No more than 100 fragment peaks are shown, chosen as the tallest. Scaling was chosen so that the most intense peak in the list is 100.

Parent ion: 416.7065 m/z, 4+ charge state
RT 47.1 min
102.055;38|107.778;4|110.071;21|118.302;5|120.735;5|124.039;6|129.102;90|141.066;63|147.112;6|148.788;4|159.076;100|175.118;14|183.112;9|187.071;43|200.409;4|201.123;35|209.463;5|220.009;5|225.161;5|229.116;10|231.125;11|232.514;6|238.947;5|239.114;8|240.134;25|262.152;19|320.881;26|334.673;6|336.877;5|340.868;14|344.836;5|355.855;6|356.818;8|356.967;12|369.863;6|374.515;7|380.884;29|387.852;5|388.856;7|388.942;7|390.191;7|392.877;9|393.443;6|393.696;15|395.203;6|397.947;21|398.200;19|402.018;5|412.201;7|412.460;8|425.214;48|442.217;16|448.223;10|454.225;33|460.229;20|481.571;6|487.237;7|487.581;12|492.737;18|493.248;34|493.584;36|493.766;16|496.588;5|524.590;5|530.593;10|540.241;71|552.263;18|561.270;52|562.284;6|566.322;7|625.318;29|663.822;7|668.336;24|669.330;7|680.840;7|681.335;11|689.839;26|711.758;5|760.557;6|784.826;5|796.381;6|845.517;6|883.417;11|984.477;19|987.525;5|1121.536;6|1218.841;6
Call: GEVEKHTSQKDYSR
Reliability: high, 99%
Mods: none
Precursor error: +0.4 ppm
Matched intensity: 55%
Protein: Hematopoietic lineage cell-specific protein (HCLS1, P14317)
Location: 142-155
Taxon: Homo sapiens
Measured neutral mass: 1662.797 Da
Explained peaks:
y1 175.118
y2 262.152
y3 425.214
y4 540.241
y5 668.336
y5^2 334.673
y6 796.381
y7 883.417
y7^2 442.217
y8 984.477
y8^2 492.737
y9 1121.536
y9^2 561.270
y9^3 374.515
y10^2 625.318
y11^2 689.839
y11^3 460.229
y12^3 493.248
b2 187.071
y6-17^2 390.191
y9-18^2 552.263
y11-18^2 680.840
y11-17^2 681.335
a2 159.076
precursor-18^4 412.201
int EV-28 201.123
int EV 229.116
int HT 239.114
int EKH 395.203
Imm-E 102.055
Imm-H 110.071
y12^3+i 493.584

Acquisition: The sample under study is from Homo sapiens. Protease for the digest: trypsin. MS2 fragmentation method: HCD.